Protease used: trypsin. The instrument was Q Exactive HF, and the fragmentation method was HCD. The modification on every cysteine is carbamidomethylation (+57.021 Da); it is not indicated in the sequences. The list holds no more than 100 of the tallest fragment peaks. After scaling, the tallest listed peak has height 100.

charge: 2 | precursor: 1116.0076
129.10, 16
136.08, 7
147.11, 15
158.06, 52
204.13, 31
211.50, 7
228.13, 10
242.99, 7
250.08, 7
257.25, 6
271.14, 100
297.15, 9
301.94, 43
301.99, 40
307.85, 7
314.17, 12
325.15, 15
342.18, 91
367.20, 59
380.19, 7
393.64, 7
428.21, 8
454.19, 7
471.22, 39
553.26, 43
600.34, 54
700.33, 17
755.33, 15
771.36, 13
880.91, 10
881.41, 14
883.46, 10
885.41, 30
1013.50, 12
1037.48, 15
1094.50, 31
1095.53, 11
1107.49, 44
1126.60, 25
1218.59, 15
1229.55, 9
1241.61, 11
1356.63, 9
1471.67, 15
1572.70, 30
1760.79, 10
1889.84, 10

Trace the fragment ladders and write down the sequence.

Converting the precursor at m/z 1116.0076 (2+) to neutral mass gives 2230.001 Da.

y ladder (C-terminus first), start = water + proton (19.018):
y1 147.11: +128.09 = K
y2 204.13: +57.02 = G
y3 367.20: +163.07 = Y
y? 553.26: +186.06 = a gap, perhaps W, or A + D, or E + G
y? 700.33: +147.07 = F
y? 771.36: +71.03 = A
y? 885.41: +114.05 = N
y? 1013.50: +128.09 = K
y? 1126.60: +113.10 = L/I
y? 1241.61: +115.01 = D
y? 1356.63: +115.02 = D
y? 1471.67: +115.04 = D
y? 1572.70: +101.03 = T
y? 1760.79: +188.09 = a gap, perhaps S + T
y? 1889.84: +129.05 = E
End of the y ladder to MH+: 341.17 = a gap, not read here

Reading from the N-terminal end, the b series starts at a proton (1.007):
b1 158.06: +157.05 = N with the terminal +43.01
b2 271.14: +113.08 = L/I
b3 342.18: +71.04 = A
b4 471.22: +129.04 = E

What the steps support is [+43.0058]-NLAE[gap 188.09]TDDDLKNAF[gap 186.06]YGK; they leave the rest open. Any L could be I.

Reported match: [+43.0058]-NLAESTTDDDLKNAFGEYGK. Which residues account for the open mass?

ST weighs 188.080, for the gap of 188.09.
GE weighs 186.064, for the gap of 186.06.
The whole peptide comes to 2230.003 Da, against 2230.001 measured.

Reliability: 90%
Fragment matches: {"129.10": "y1-H2O", "136.08": "imm(Y)", "147.11": "y1", "158.06": "b1", "204.13": "y2", "271.14": "b2", "314.17": "internal LAE", "325.15": "b3-NH3", "342.18": "b3", "367.20": "y3", "454.19": "b4-NH3", "471.22": "b4", "553.26": "y5", "700.33": "y6", "771.36": "y7", "880.91": "y16²⁺", "881.41": "y16²⁺ iso1", "885.41": "y8", "1013.50": "y9", "1037.48": "y19²⁺", "1107.49": "precursor-NH3²⁺", "1126.60": "y10", "1241.61": "y11", "1356.63": "y12", "1471.67": "y13", "1572.70": "y14", "1760.79": "y16", "1889.84": "y17"}